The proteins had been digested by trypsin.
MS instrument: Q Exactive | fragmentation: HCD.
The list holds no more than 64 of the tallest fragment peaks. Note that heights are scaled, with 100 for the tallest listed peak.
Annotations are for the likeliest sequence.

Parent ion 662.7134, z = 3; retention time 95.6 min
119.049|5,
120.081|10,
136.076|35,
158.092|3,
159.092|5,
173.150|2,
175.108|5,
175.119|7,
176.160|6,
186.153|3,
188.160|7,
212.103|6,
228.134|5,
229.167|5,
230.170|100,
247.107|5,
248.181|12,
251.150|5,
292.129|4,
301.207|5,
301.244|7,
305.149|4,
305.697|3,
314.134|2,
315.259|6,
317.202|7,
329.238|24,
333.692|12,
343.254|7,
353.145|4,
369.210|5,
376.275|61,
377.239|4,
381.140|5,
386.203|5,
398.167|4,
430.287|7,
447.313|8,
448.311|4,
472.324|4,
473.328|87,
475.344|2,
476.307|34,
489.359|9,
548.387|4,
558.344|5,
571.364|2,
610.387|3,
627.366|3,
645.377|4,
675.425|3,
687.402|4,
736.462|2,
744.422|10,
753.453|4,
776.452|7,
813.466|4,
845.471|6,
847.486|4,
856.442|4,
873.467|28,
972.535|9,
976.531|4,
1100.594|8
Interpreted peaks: y1 +K[TMT6plex] = 376.275, y2 +P = 473.328, y3 +H = 610.387, y3++ = 305.697, b1 +[TMT6plex]-V = 329.238, b2 +F = 476.307, b4 +PN = 687.402, b5 +G = 744.422, b6 +E = 873.467, b7 +V = 972.535, b8 +Q = 1100.594, b6-NH3 = 856.442, a1 = 301.244, a2 = 448.311, a6 = 845.471, PN internal = 212.103, VQ internal = 228.134, LH internal = 251.150, QY internal = 292.129, PNGE internal = 398.167, immonium F = 120.081, immonium Y = 136.076, tag ion = 230.170
Peptide: [TMT6plex]-VFPNGEVQYLHPK[TMT6plex]
Estimated confidence: high, 99%
Chemical formula: C88[13C]8H146N20[15N]2O23
Theoretical neutral mass: 1985.1140 Da
Matched intensity: 69%
Cleavages seen: 10 of 12
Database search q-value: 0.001
Neutral mass: 1985.118 Da